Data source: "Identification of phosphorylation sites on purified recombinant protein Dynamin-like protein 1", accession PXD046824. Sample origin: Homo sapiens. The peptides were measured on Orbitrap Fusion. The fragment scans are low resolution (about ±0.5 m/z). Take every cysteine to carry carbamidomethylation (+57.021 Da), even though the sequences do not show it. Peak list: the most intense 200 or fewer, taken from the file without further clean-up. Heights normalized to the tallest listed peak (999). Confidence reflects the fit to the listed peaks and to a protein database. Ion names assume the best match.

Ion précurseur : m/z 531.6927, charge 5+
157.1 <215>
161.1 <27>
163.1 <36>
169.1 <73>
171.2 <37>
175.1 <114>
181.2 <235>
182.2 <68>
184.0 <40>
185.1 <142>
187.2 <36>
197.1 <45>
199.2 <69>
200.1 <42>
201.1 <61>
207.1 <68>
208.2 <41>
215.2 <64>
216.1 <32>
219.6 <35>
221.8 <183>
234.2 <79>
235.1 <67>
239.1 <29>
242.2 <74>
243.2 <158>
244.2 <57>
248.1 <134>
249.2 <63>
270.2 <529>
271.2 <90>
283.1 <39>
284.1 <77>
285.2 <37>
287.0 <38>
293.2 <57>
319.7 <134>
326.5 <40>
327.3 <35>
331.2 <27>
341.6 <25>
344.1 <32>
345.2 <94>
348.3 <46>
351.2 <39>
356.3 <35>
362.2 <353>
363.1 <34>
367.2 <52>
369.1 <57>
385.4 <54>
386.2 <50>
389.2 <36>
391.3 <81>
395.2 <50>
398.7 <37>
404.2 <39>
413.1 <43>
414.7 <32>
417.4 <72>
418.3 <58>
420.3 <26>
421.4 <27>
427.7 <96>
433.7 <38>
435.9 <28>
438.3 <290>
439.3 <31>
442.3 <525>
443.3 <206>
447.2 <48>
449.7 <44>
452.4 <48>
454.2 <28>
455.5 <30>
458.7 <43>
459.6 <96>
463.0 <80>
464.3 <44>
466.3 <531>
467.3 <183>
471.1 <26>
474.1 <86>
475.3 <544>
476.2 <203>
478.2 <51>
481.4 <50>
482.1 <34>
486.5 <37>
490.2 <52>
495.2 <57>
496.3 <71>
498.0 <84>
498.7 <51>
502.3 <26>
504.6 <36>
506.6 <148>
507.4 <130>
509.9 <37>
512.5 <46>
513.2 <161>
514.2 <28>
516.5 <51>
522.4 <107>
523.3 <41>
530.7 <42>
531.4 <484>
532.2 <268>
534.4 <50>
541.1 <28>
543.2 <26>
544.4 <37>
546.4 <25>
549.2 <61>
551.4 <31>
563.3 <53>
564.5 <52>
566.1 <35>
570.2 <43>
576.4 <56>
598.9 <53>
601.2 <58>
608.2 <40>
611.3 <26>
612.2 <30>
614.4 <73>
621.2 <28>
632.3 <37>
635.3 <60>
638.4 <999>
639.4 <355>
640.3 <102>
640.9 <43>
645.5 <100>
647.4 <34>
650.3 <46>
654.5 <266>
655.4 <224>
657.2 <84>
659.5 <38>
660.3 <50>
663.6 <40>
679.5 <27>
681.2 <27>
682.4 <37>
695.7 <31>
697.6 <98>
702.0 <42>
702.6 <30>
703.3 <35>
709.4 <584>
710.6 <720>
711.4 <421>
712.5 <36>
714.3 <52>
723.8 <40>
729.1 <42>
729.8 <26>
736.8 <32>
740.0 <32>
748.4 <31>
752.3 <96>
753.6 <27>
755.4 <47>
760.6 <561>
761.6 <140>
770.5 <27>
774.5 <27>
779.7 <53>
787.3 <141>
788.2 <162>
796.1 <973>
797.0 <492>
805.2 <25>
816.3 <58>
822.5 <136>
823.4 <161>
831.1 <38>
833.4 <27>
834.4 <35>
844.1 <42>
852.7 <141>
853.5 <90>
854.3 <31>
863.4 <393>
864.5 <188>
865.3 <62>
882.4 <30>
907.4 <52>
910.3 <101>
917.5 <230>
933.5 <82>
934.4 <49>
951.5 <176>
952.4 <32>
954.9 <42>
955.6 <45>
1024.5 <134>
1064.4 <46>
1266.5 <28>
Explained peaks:
a2	242.2
y2	248.1
b2	270.2
y5++	319.7
y3-NH3	345.2
y3	362.2
y3 M+1	363.1
b3	367.2
a4	438.3
b4	466.3
b4 M+1	467.3
y4	475.3
y4 M+1	476.2
b13+++	507.4
y5	638.4
y5 M+1	639.4
b11-H2O++	645.5
b11++	654.5
y6	709.4
b12++	710.6
b13++	760.6
b14++	796.1
y7	822.5
b15++	852.7
y8-H2O	933.5
y8-H2O M+1	934.4
y8	951.5
y8 M+1	952.4
Sequences that fit: {"RLPVTNEM[Oxidation]VHNLVAIELAYINTK": "high, 99%"}
Formula: C118H196N32O35S
Calculated mass: 2653.4262 Da
Share of listed intensity explained: 40%
Cleavages seen: 14 of 22
Protein's organism: Homo sapiens
Neutral mass: 2653.427 Da
Residues the ladder does not order: R1-L2, T5-N11, T22-K23